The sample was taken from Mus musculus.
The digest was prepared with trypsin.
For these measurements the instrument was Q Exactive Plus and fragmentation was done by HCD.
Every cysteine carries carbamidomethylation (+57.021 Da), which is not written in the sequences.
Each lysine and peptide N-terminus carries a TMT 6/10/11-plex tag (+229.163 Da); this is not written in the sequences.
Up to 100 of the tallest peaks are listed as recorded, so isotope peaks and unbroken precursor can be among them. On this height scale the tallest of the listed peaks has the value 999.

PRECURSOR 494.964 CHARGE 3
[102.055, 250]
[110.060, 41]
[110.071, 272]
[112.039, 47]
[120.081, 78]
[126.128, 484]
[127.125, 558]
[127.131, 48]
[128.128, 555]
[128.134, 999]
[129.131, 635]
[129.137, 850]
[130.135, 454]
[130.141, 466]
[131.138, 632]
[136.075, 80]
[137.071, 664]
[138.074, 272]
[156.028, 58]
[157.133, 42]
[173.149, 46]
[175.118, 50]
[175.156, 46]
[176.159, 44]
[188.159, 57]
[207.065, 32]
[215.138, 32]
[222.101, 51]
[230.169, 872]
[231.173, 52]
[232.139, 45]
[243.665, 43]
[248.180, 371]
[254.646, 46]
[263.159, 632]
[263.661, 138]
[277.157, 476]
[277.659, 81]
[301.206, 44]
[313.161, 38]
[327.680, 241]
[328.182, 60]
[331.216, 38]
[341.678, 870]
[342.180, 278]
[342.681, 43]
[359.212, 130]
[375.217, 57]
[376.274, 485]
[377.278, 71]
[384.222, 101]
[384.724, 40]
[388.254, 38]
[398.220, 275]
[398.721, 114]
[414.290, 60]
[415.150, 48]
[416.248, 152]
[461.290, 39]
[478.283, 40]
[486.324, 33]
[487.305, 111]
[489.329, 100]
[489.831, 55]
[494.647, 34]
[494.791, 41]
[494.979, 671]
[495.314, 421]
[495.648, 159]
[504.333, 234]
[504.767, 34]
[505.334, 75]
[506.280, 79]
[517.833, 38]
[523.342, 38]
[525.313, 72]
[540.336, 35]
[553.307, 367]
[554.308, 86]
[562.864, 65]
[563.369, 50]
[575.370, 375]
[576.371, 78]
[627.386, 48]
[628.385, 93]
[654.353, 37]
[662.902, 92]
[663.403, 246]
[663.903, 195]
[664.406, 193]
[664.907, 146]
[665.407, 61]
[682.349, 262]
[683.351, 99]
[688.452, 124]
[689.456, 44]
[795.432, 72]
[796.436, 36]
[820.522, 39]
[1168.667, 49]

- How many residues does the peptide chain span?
  Peptide length = 8 residues.

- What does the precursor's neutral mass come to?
  The value is 1481.870 Da, the product of (m/z − 1.00728) and 3.

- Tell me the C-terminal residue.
  Lysine [K].

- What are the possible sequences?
  WHELLAQK (prob. 0.99)

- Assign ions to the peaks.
  - E immonium, 102.055
- H immonium, 110.071
- reporter, 126.128
- reporter, 127.125
- reporter, 127.131
- reporter, 128.128
- reporter, 128.134
- reporter, 129.131
- reporter, 129.137
- reporter, 130.135
- reporter, 130.141
- reporter, 131.138
- cleaved tag, 230.169
- cleaved tag M+1, 231.173
- b2++, 277.157
- b2++ M+1, 277.659
- b3++, 341.678
- b3++ M+1, 342.180
- b3++ M+2, 342.681
- y1+, 376.274
- y1+ M+1, 377.278
- a1+, 388.254
- b4++, 398.220
- b4++ M+1, 398.721
- b1+, 416.248
- y2-H2O+, 486.324
- y2-NH3+, 487.305
- y2+, 504.333
- y2+ M+1, 505.334
- a2+, 525.313
- b2+, 553.307
- b2+ M+1, 554.308
- y3+, 575.370
- y3+ M+1, 576.371
- a3+, 654.353
- b3+, 682.349
- b3+ M+1, 683.351
- y4+, 688.452
- y4+ M+1, 689.456
- b4+, 795.432
- b4+ M+1, 796.436

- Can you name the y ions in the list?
  y1, y2, y3 and y4.

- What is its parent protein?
  Acid ceramidase (Asah1, Q9WV54), residues 61 to 68.

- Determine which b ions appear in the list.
  b1, b2, b3 and b4.